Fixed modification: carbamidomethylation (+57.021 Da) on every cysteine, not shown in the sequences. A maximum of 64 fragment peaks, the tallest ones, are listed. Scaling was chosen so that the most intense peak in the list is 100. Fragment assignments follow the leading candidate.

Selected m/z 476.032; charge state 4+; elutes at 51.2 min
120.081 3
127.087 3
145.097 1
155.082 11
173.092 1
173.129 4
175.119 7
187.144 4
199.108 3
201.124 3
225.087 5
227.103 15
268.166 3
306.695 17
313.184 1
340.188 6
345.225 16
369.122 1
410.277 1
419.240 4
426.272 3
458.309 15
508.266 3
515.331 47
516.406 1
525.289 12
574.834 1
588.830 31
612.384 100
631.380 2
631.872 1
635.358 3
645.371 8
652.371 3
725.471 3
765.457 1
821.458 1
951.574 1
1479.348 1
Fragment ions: 175.119 y1, 345.225 y3, 458.309 y4, 515.331 y5, 612.384 y6, 306.695 y6(2+), 725.471 y7, 525.289 b4, 419.240 b7(2+), 588.830 b10(2+), 645.371 b11(2+), 508.266 b4-NH3, 127.087 int PG-CO, 155.082 int PG, 199.108 int PE-CO, 227.103 int PE, 268.166 int LPG, 340.188 int LPE, 426.272 int QALL
Likeliest peptide: RRPDQALLPELPGLGLR
Estimated confidence: 99%
Modifications: none
Elemental formula: C84H145N27O23
Calculated mass: 1900.1007 Da
Matched intensity: 89%

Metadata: organism=Homo sapiens. Fragmentation was done with HCD.